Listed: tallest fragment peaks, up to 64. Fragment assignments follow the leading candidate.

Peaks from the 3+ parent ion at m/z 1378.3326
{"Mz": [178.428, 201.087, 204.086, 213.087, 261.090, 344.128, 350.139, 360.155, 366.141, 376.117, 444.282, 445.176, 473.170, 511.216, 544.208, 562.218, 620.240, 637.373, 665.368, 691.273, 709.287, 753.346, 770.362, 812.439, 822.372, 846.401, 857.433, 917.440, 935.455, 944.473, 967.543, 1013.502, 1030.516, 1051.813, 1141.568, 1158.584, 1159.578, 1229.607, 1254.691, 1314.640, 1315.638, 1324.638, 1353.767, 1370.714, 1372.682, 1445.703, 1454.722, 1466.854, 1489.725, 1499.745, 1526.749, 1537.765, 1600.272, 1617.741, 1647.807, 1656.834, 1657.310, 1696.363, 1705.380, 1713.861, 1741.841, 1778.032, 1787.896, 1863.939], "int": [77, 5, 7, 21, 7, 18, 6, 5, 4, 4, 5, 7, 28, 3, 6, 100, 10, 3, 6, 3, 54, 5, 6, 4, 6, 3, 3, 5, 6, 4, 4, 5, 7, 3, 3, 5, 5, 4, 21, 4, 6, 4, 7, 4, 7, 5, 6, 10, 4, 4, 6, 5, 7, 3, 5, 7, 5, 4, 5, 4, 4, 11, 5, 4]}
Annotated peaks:
350.139 → y3
562.218 → y5
709.287 → y6
822.372 → y7
935.455 → y8
770.362 → b7
917.440 → b8
1030.516 → b9
1158.584 → b10
1229.607 → b11
1445.703 → b13
944.473 → b17^2
1159.578 → b21^2
201.087 → y2-18
544.208 → y5-18
691.273 → y6-18
1741.841 → y16-17
1600.272 → y30-17^2
753.346 → b7-17
1013.502 → b9-17
1141.568 → b10-17
1315.638 → b25-17^2
1647.807 → b31-17^2
1372.682 → precursor-17^3
213.087 → int(PD)
261.090 → int(ME)
344.128 → int(PDM)
360.155 → int(FPD)
376.117 → int(DME)
473.170 → int(PDME)
Candidate: LEQGENVFLQATDKNSLLGMEGANSIFSGFLLFPDMEA
Posterior probability: 0.90
Modified residues: none; Calculated monoisotopic mass: 4131.9809 Da; Precursor mass error: -1.2 ppm; Matched intensity: 57%; Backbone bonds with an ion: 13 of 37; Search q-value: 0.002; Order not fixed by the main ion series: L1-V7, T12-D13, K14-L17, L18-E21, G22-F30, P34-D35, M36-A38

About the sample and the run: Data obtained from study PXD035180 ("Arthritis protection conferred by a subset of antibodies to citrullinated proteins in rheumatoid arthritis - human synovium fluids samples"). Organism: Homo sapiens. Conditions of this sample: material: synovial fluid, immunoprecipitated; clinical group: rheumatoid arthritis. Protease for the digest: trypsin. Fragmentation by HCD; spectra measured on Orbitrap Fusion Lumos.